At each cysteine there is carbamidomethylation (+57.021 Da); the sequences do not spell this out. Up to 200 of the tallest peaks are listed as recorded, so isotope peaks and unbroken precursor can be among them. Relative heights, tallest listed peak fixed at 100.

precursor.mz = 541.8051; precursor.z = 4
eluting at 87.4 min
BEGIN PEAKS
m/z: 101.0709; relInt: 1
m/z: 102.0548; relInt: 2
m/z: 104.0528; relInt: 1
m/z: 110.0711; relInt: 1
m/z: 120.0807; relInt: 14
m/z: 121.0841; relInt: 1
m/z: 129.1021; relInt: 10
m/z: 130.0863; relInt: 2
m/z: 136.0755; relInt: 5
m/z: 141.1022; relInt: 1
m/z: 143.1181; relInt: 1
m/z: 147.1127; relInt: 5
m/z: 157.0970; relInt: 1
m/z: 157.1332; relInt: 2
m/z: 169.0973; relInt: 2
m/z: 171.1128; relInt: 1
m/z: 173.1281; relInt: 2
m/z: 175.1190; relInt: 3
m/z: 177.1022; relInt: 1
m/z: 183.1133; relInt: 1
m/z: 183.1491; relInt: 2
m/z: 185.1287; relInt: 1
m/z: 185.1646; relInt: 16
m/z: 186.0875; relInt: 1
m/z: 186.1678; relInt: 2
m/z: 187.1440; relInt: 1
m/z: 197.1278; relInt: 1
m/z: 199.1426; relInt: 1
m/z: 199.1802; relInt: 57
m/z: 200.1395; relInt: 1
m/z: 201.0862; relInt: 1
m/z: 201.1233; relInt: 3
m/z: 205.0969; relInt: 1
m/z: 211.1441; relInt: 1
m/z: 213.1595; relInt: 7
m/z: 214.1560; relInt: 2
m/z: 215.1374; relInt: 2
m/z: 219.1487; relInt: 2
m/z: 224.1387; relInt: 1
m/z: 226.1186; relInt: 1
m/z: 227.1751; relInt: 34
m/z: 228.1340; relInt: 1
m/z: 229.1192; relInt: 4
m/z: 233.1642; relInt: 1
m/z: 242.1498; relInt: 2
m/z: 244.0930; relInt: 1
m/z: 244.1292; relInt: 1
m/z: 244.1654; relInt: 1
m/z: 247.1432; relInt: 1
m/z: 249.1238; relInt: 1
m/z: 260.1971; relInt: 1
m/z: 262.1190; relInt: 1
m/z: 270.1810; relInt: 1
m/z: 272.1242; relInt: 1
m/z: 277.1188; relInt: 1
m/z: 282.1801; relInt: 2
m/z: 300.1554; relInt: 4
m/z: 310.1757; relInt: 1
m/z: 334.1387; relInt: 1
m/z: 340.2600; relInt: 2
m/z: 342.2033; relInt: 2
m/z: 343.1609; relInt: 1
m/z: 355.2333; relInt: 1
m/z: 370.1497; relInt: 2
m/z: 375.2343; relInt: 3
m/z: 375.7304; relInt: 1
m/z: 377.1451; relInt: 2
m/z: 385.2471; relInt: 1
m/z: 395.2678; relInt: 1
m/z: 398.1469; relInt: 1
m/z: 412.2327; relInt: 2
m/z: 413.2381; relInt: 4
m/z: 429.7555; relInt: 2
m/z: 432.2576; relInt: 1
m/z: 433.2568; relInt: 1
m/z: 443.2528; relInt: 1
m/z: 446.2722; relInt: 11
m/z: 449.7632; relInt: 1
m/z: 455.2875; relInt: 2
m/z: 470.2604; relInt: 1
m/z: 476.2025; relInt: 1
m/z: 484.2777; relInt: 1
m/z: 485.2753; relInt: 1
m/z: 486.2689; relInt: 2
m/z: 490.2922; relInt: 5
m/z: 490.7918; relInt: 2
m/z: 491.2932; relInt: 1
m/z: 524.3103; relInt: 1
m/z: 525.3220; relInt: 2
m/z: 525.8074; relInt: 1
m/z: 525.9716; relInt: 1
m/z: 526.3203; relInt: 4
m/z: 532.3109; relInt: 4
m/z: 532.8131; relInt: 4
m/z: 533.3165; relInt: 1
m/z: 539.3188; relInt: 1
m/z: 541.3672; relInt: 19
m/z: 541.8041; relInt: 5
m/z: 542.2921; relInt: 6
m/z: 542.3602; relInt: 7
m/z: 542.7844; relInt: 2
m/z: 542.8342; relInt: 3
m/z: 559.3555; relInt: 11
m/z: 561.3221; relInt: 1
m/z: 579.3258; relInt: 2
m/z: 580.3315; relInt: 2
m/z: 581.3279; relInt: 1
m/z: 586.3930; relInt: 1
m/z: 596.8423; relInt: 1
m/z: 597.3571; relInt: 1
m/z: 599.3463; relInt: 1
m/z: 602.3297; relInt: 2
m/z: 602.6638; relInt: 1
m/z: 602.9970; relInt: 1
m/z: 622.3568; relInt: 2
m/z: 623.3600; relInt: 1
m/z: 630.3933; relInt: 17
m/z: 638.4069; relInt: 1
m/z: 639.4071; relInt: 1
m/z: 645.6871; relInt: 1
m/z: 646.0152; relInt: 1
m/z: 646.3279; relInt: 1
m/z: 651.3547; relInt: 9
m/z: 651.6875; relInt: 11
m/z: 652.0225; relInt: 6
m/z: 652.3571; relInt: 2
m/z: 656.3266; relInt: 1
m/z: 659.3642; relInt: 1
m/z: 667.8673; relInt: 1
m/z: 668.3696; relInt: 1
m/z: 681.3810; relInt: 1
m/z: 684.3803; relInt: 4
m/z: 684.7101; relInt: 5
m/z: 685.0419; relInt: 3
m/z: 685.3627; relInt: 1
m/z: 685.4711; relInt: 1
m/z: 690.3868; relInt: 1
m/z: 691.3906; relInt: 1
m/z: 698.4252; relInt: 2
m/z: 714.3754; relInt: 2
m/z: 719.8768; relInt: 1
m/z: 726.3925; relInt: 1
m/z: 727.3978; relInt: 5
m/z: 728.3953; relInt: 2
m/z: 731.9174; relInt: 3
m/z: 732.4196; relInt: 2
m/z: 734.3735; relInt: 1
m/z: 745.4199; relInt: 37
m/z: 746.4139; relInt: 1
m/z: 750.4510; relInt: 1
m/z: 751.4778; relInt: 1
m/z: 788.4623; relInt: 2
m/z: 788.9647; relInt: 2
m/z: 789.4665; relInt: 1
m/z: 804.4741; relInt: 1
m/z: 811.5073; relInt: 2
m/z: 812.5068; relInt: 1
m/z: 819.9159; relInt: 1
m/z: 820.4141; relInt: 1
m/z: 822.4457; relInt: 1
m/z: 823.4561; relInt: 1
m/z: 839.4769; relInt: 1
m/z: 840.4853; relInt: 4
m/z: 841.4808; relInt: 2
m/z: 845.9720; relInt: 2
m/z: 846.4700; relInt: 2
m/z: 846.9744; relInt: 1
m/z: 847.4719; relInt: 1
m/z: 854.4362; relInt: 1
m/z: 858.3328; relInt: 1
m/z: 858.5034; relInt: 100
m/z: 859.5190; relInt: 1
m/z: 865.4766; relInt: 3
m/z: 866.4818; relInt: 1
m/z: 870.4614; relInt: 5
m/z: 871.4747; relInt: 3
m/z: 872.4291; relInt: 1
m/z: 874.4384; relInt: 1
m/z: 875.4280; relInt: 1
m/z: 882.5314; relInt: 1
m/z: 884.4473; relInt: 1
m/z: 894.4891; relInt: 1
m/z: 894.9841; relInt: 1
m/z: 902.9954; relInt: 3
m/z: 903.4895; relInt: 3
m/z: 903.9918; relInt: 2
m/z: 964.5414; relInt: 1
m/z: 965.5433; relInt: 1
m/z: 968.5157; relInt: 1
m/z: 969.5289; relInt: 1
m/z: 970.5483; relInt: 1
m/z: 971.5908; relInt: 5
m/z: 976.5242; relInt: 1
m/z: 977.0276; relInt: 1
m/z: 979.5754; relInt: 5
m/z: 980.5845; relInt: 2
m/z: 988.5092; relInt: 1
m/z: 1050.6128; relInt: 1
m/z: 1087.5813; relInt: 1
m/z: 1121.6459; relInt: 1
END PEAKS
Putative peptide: IVFNDIKQELVDKGIAAYK
Conf.: uncertain
Next best: IVFNDIKQELVDKGLAAYK, uncertain
These differ only by I and L, which have the same mass.
Precursor neutral mass: 2163.191 Da
Identified fragments, taking the likeliest candidate: {"147.11": "y1", "310.18": "y2", "622.36": "y6", "750.45": "y7", "375.73": "y7(2+)", "865.48": "y8", "964.54": "y9", "539.32": "y10(2+)", "667.87": "y12(2+)", "731.92": "y13(2+)", "788.46": "y14(2+)", "525.97": "y14(3+)", "845.97": "y15(2+)", "903.00": "y16(2+)", "602.33": "y16(3+)", "976.52": "y17(2+)", "651.35": "y17(3+)", "684.38": "y18(3+)", "213.16": "b2", "1087.58": "b9", "129.10": "y1-H2O", "130.09": "y1-NH3", "659.36": "y12-NH3(2+)", "894.49": "y16-NH3(2+)", "685.36": "b6-NH3", "185.16": "a2", "541.80": "p(4+)", "101.07": "Q immonium", "102.05": "E immonium", "120.08": "F immonium", "136.08": "Y immonium", "121.08": "F immonium isotope", "186.17": "a2 isotope", "602.66": "y16(3+) isotope", "603.00": "y16(3+) 2nd isotope", "623.36": "y6 isotope", "651.69": "y17(3+) isotope", "652.02": "y17(3+) 2nd isotope", "652.36": "y17(3+) 3rd isotope", "668.37": "y12(2+) isotope", "684.71": "y18(3+) isotope", "685.04": "y18(3+) 2nd isotope", "732.42": "y13(2+) isotope", "788.96": "y14(2+) isotope", "789.47": "y14(2+) 2nd isotope", "846.47": "y15(2+) isotope", "846.97": "y15(2+) 2nd isotope", "847.47": "y15(2+) 3rd isotope", "866.48": "y8 isotope", "894.98": "y16-NH3(2+) isotope", "903.49": "y16(2+) isotope", "903.99": "y16(2+) 2nd isotope", "965.54": "y9 isotope", "977.03": "y17(2+) isotope"}
Likely interfering peptide: QLIFFVTGR (2+), giving y1 175.12, b2 242.15, b3 355.23, y4 432.26, y5 579.33, y6 726.39, y7 839.48

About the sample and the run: Cleavage enzyme: trypsin. The instrument was Orbitrap Exploris 480, and the fragmentation method was HCD.